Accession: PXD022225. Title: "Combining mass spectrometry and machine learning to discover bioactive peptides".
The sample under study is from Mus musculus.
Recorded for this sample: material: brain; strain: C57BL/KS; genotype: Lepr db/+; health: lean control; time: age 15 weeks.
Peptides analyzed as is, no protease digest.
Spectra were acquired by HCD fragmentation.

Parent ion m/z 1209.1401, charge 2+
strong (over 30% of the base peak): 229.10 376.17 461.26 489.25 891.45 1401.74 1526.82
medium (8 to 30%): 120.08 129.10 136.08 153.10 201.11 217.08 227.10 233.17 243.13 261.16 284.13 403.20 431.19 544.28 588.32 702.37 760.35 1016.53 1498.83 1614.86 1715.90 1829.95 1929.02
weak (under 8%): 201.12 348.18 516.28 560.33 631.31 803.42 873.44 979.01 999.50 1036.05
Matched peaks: {"b3": 376.17, "b2": 229.10, "b4": 489.25, "y8": 891.45, "y13": 1401.74, "b14": 1526.82, "y4": 461.26, "a2": 201.11, "b5": 588.32, "imm. F": 120.08, "y17": 1829.95, "int. SE": 217.08, "y18": 1929.02, "int. PEGF": 431.19, "b9": 1016.53, "a14": 1498.83, "y2-H2O": 243.13, "int. PEG": 284.13, "int. PEGFL": 544.28, "int. FI": 261.16, "y16": 1715.90, "b6": 702.37, "int. PE": 227.10, "y15": 1614.86, "int. FI-CO": 233.17, "y3": 348.18, "a5": 560.33, "int. PEGFLS": 631.31, "b18++": 979.01, "b7": 803.42, "b9-NH3": 999.50, "int. LS": 201.12, "y8-H2O": 873.44}
Interpretation: PMFIVNTNVPRASVPEGFLSEL - highly likely
Formula: C110H173N27O32S
Mass error: +8.1 ppm
Explained intensity: 90%
Protein match: Macrophage migration inhibitory factor (Mif, P34884)
Protein positions: 2-23
Taxon: Mus musculus
Order taken from the database: P1-M2, N8-V9, P10-V14, P15-F18, S20-L22